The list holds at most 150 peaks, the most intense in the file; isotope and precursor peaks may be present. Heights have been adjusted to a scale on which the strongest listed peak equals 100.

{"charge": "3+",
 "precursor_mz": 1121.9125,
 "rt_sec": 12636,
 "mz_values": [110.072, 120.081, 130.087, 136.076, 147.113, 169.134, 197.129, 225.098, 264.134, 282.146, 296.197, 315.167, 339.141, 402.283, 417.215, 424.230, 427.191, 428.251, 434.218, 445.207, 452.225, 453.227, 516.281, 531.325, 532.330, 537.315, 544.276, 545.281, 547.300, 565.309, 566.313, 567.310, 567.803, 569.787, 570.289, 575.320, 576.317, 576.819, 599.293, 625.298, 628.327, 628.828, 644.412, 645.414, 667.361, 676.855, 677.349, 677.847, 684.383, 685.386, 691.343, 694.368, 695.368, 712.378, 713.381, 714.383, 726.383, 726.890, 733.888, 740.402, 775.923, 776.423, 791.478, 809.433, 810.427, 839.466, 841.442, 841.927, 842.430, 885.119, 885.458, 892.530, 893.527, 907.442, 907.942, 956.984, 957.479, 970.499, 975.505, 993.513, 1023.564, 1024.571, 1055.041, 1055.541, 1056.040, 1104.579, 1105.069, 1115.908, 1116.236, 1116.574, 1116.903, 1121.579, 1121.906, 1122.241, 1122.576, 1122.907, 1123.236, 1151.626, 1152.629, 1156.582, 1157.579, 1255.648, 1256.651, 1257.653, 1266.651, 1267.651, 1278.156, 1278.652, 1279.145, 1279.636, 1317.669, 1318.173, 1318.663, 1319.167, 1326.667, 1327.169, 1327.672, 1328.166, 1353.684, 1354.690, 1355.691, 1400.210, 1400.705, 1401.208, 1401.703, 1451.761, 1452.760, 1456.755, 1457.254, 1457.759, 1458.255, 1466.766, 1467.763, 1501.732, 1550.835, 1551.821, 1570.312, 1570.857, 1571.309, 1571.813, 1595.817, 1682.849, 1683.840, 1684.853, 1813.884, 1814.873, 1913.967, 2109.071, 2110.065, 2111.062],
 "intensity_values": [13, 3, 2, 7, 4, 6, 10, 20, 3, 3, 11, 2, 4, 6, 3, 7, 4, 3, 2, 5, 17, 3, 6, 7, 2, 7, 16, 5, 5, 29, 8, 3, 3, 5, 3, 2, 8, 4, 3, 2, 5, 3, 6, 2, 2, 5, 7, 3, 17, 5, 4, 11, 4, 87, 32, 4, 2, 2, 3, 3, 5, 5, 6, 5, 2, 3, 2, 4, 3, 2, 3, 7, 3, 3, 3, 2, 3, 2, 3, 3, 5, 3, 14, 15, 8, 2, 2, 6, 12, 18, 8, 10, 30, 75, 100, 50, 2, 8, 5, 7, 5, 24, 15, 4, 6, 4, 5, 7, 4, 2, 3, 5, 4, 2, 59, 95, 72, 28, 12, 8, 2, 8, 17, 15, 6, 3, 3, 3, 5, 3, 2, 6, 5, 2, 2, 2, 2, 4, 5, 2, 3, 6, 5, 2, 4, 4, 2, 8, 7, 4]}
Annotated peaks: 147.113 y1, 402.283 y3, 531.325 y4, 644.412 y5, 791.478 y6, 892.530 y7, 1023.564 y8, 1151.626 y9, 576.317 y9^2, 1266.651 y10, 1353.684 y11, 677.349 y11^2, 1466.766 y12, 733.888 y12^2, 1595.817 y13, 1682.849 y14, 841.927 y14^2, 1813.884 y15, 907.442 y15^2, 956.984 y16^2, 2109.071 y18, 1055.041 y18^2, 1104.579 y19^2, 1278.156 y22^2, 1326.667 y23^2, 1400.210 y24^2, 1456.755 y25^2, 1570.312 y28^2, 225.098 b2, 339.141 b4, 452.225 b5, 565.309 b6, 712.378 b7, 809.433 b8, 993.513 b10, 1156.582 b11, 1255.648 b12, 628.327 b12^2, 676.855 b13^2, 1451.761 b14, 726.383 b14^2, 1550.835 b15, 775.923 b15^2, 841.442 b16^2, 130.087 y1-NH3, 567.803 y9-NH3^2, 1317.669 y23-H2O^2, 434.218 b5-H2O, 547.300 b6-H2O, 694.368 b7-H2O, 975.505 b10-H2O, 569.787 b11-H2O^2, 424.230 a5, 537.315 a6, 684.383 a7, 1115.908 parent-H2O^3, 1121.906 parent^3, 169.134 int(VP-CO), 197.129 int(VP), 264.134 int(PPS-H2O), 282.146 int(PPS), 296.197 int(VPV), 315.167 int(SGGL), 417.215 int(VVMS), 445.207 int(PPSY), 544.276 int(PPSYV), 110.072 imm(H), 120.081 imm(F), 136.076 imm(Y), 453.227 b5 isotope, 532.330 y4 isotope, 545.281 int(PPSYV) isotope, 566.313 b6 isotope, 570.289 b11-H2O^2 isotope, 576.819 y9^2 isotope, 628.828 b12^2 isotope, 645.414 y5 isotope, 677.847 y11^2 isotope, 685.386 a7 isotope, 695.368 b7-H2O isotope, 713.381 b7 isotope, 714.383 b7 2nd isotope, 726.890 b14^2 isotope, 776.423 b15^2 isotope, 842.430 y14^2 isotope, 893.527 y7 isotope, 907.942 y15^2 isotope, 957.479 y16^2 isotope, 1024.571 y8 isotope, 1055.541 y18^2 isotope, 1056.040 y18^2 2nd isotope, 1116.236 parent-H2O^3 isotope, 1116.574 parent-H2O^3 2nd isotope, 1116.903 parent-H2O^3 3rd isotope, 1122.241 parent^3 isotope, 1122.576 parent^3 2nd isotope, 1122.907 parent^3 3rd isotope, 1152.629 y9 isotope, 1157.579 b11 isotope, 1256.651 b12 isotope, 1257.653 b12 2nd isotope, 1267.651 y10 isotope, 1278.652 y22^2 isotope, 1279.145 y22^2 2nd isotope, 1279.636 y22^2 3rd isotope, 1318.173 y23-H2O^2 isotope, 1318.663 y23-H2O^2 2nd isotope, 1319.167 y23-H2O^2 3rd isotope, 1327.169 y23^2 isotope, 1327.672 y23^2 2nd isotope, 1328.166 y23^2 3rd isotope, 1354.690 y11 isotope, 1355.691 y11 2nd isotope, 1400.705 y24^2 isotope, 1401.208 y24^2 2nd isotope, 1401.703 y24^2 3rd isotope, 1452.760 b14 isotope, 1457.254 y25^2 isotope, 1457.759 y25^2 2nd isotope, 1458.255 y25^2 3rd isotope, 1467.763 y12 isotope, 1683.840 y14 isotope, 1684.853 y14 2nd isotope, 1814.873 y15 isotope, 2110.065 y18 isotope, 2111.062 y18 2nd isotope
Matches: {"HSGGLLFPPSYVPVVMSELSDQMTFIERVK": 0.99}
Chemical formula: C153H239N37O44S2 | Calculated mass: 3362.7043 Da | Error: +3.4 ppm | Explained intensity: 95% | Bond coverage: 25 of 29 | Organism: Homo sapiens

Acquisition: Material from Homo sapiens was analysed. Sample conditions: method: Q Exactive, LC-MS/MS. The peptides come from proteins digested with trypsin. Acquired with HCD fragmentation.